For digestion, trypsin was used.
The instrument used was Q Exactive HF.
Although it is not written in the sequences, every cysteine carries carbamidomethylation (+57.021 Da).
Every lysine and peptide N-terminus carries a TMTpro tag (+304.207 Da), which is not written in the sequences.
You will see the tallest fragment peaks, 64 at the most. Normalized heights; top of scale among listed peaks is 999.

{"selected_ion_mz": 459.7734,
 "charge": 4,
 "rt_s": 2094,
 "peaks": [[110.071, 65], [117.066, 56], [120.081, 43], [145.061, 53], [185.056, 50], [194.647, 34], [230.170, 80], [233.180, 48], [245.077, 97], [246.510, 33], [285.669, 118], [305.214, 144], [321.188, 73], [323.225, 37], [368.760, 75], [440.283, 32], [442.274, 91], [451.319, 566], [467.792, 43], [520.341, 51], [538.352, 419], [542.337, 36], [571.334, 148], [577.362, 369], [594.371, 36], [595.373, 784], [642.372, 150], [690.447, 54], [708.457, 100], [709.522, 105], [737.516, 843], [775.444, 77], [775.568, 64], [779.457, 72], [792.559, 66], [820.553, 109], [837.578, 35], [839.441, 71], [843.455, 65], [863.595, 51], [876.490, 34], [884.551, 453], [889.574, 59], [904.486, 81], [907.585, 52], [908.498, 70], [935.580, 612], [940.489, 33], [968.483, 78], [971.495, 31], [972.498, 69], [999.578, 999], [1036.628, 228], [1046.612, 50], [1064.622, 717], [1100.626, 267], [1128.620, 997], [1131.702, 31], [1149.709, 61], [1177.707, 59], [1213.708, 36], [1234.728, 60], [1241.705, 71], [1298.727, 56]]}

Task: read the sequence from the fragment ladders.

From precursor m/z 459.7734 and charge 4+, the neutral mass comes to 1835.064 Da.

y ladder, read from the C-terminal end, beginning with water plus a proton (19.018):
y1 451.319: +432.301 = K(+304.21)
y2 538.352: +87.033 = S
y3 595.373: +57.021 = G
y4 708.457: +113.084 = L/I
Intact peptide (MH+) less the final y ion: 1127.61 = an unresolved gap

b ions read from the N-terminal end; the starting point is a proton (1.007):
b1 737.516: +736.509 = K(+304.21) with the terminal +304.21
b2 884.551: +147.035 = M(+15.99)
b3 999.578: +115.027 = D
b4 1128.620: +129.042 = E
b5 1241.705: +113.085 = L/I
b6 1298.727: +57.022 = G
The whole peptide (MH+ - H2O) lies 519.33 above the last b ion, matching a gap (could be K(+304.21) + S, in either order)

KM[Oxidation]DELGSK is the matched peptide, and its calculated mass is 1835.064 Da. The steps do not tell L from I, so the letters chosen there are not shown by the ladders.

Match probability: 0.99
Explained peaks: int. GS-CO = 117.066 | int. GS = 145.061 | int. DE = 245.077 | cleaved tag = 305.214 | y1 = 451.319 | y2-H2O = 520.341 | y2 = 538.352 | y3-H2O = 577.362 | y3 = 595.373 | y4-H2O = 690.447 | y4 = 708.457 | a1 = 709.522 | b1 = 737.516 | b2-CH4SO = 820.553 | b2 = 884.551 | b3-CH4SO = 935.580 | b3 = 999.578 | b4-CH4SO = 1064.622 | a4 = 1100.626 | b4 = 1128.620 | b5-CH4SO = 1177.707 | a5 = 1213.708 | b6-CH4SO = 1234.728 | b5 = 1241.705 | b6 = 1298.727